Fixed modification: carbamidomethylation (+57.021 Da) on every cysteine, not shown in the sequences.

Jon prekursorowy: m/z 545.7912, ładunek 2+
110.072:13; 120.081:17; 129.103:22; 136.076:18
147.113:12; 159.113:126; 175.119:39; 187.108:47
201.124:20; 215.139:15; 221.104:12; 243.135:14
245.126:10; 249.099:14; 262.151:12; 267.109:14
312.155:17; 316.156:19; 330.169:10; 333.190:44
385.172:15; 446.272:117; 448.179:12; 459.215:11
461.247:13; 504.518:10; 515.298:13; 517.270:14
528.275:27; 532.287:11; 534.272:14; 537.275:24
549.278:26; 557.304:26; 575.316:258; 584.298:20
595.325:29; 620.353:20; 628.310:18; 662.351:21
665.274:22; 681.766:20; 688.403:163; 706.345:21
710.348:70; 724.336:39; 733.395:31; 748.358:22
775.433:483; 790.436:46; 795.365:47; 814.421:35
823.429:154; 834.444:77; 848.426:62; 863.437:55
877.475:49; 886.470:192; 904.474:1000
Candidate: SVESIELASR, probability 99%
Modifications: none
Formula: C45H79N13O18
Error: +1.1 ppm
Share of listed intensity explained: 70%
Backbone bonds with an ion: 8 of 9
Organism: Toxoplasma gondii
Order taken from the database: S1-V2
Explained peaks: 904.474 y8, 775.433 y7, 575.316 y5, 886.470 y8-H2O, 688.403 y6, 159.113 a2, 446.272 y4, 187.108 b2, 333.190 y3, 175.119 y1, 557.304 y5-H2O, 537.275 precursor-NH3++, 201.124 int. SI, 316.156 b3, 312.155 int. ESI-H2O, 385.172 b4-H2O, 215.139 int. IE-CO, 243.135 int. IE, 262.151 y2, 330.169 int. ESI, 245.126 y2-NH3

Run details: The study's record names Homo sapiens and Toxoplasma gondii RH. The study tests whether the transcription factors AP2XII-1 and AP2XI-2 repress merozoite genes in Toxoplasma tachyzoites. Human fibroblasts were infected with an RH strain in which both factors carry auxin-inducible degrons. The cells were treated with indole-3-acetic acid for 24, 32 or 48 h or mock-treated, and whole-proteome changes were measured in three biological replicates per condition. The sample: strain: RH AP2XII-1 mAID / AP2XI-2 mAID; material: infected human foreskin fibroblast cells; genotype: AP2XII-1 and AP2XI-2 conditional double knockdown (auxin-inducible degron); treatment: indole-3-acetic acid (AP2 depletion); time: 48 h; medium: DMEM with 10% fetal bovine serum. The proteins had been digested by trypsin. Tandem mass spectra were obtained on Q Exactive HF.